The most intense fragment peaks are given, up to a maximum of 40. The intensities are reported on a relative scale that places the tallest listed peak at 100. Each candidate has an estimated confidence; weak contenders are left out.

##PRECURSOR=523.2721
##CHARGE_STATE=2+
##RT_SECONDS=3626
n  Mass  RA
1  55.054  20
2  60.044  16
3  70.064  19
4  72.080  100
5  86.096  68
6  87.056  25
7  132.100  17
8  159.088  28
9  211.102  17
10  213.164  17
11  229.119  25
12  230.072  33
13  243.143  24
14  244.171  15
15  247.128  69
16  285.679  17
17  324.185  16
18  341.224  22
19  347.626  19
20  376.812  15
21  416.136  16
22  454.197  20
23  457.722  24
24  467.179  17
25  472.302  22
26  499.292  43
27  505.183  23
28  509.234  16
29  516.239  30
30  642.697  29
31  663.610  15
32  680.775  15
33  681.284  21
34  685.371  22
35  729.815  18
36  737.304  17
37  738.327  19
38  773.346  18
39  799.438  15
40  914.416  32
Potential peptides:
1. RALSAWNDL [0.98]
Theoretical neutral mass: 1044.5352 Da
Precursor error: -5.3 ppm
Bonds covered: 5 of 8
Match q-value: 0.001
Source protein: NAD(P)/FAD-dependent oxidoreductase (ndh, I3R533)
Position in protein: 389-397
Taxon: Haloferax mediterranei
Precursor neutral mass: 1044.530 Da
Order taken from the database: R1-L3, S4-A5
Peak annotations: 60.04 is S immonium, 86.10 is L/I immonium, 132.10 is y1, 159.09 is W immonium, 229.12 is y2-H2O, 247.13 is y2, 341.22 is b3, 457.72 is b8^2+, 499.29 is b5, 685.37 is b6

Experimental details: Material from Haloferax mediterranei ATCC 33500 was analysed. Sample conditions: strain: R-4 (ATCC 33500); material: membrane fraction (detergent micelles); genotype: wild type; treatment: anaerobic with 50 mM nitrate (denitrifying); time: 6 days anaerobic incubation; medium: 20% salt water with 0.5% yeast extract; extract: Triton X-100 solubilised membrane proteins; method: reversed-phase peptide LC, positive ESI QTOF, Auto MS/MS. enzyme=trypsin. Fragmentation mode: CID.